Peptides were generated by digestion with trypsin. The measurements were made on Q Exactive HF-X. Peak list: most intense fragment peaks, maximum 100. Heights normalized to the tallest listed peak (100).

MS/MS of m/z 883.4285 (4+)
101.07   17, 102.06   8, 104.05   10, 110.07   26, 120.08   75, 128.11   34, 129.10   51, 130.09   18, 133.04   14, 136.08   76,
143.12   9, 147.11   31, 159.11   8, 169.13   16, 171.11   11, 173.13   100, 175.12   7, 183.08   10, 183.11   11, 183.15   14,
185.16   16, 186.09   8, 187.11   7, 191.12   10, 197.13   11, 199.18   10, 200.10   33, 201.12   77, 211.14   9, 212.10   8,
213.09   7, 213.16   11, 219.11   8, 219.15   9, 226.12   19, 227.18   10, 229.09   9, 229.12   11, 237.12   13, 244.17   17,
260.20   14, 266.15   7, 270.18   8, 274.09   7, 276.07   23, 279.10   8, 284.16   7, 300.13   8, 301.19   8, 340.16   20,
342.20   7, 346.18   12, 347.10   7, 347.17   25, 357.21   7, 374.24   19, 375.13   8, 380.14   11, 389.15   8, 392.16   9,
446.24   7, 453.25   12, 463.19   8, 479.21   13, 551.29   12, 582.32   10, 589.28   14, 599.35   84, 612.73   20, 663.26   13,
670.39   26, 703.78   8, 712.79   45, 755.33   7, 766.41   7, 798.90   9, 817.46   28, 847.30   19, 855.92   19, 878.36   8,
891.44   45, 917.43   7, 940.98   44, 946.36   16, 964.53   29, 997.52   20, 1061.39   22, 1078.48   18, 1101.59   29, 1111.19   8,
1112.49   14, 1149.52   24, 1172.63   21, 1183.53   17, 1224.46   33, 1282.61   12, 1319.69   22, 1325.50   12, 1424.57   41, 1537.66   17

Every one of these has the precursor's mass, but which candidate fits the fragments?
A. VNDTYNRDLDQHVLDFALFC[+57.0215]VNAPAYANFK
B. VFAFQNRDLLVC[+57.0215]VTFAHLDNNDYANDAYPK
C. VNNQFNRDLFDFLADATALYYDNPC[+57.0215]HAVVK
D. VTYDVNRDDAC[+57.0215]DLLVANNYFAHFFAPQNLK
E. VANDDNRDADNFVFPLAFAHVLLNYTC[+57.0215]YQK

VTYDVNRDDAC[+57.0215]DLLVANNYFAHFFAPQNLK, option D. The b and y ion matches total 1 for A, 2 for B, 3 for C, 23 for D and 2 for E.

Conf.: 0.99
What each peak is: {"101.07": "immonium Q", "110.07": "immonium H", "120.08": "immonium F", "129.10": "y1-H2O", "130.09": "y1-NH3", "133.04": "immonium C(cam)", "136.08": "immonium Y", "143.12": "int(VA-CO)", "147.11": "y1", "171.11": "int(VA)", "173.13": "a2", "183.11": "b2-H2O", "185.16": "int(LV-CO)", "186.09": "int(AN)", "191.12": "int(FA-CO)", "199.18": "int(LL-CO)", "201.12": "b2", "213.16": "int(LV)", "219.11": "int(FA)", "226.12": "int(PQ)", "227.18": "int(LL)", "229.09": "int(NN)", "229.12": "int(DL)", "260.20": "y2", "276.07": "int(C[+57.0215]D)", "279.10": "int(YD)", "300.13": "int(ANN)", "340.16": "int(PQN)", "342.20": "int(DLL)", "346.18": "b3-H2O", "347.10": "int(DAC[+57.0215])", "357.21": "y3-NH3", "374.24": "y3", "380.14": "int(TYD)", "389.15": "int(C[+57.0215]DL)", "392.16": "int(NNY)", "453.25": "int(PQNL)", "463.19": "int(ANNY)", "479.21": "b4", "551.29": "y9++", "582.32": "y5-NH3", "599.35": "y5", "670.39": "y6", "703.78": "b12-H2O++", "712.79": "b12++", "798.90": "y13++", "817.46": "y7", "855.92": "y14++", "891.44": "y15++", "940.98": "y16++", "964.53": "y8", "997.52": "y17++", "1078.48": "b9", "1101.59": "y9", "1149.52": "b10", "1172.63": "y10", "1319.69": "y11", "1424.57": "b12", "1537.66": "b13"}